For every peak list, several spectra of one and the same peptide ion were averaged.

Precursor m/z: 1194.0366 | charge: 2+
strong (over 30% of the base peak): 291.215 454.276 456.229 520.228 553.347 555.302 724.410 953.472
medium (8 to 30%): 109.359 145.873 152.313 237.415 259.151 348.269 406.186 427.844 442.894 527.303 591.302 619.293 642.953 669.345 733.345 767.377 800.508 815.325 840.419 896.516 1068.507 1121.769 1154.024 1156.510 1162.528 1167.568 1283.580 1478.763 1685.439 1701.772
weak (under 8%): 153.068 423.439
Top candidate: (+144.10)-NM(+15.99)NVNNEEDVDNDGNVYK(+144.10)
Reliability: 0.99
Theoretical neutral mass: 2386.0587 Da
Bonds covered: 12 of 17
Order not fixed by the main ion series: N6-D9, N12-D13, G14-N15
Identified fragments: {"b1": 259.151, "y1": 291.215, "b2": 406.186, "y2": 454.276, "b3-CH4SO": 456.229, "b3": 520.228, "y3": 553.347, "b4-CH4SO": 555.302, "a4": 591.302, "b4": 619.293, "b5-CH4SO": 669.345, "y5": 724.410, "b5": 733.345, "y7": 953.472, "y8": 1068.507, "y9": 1167.568}

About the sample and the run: The sample was sourced from Plasmodium falciparum. Fragmentation: HCD.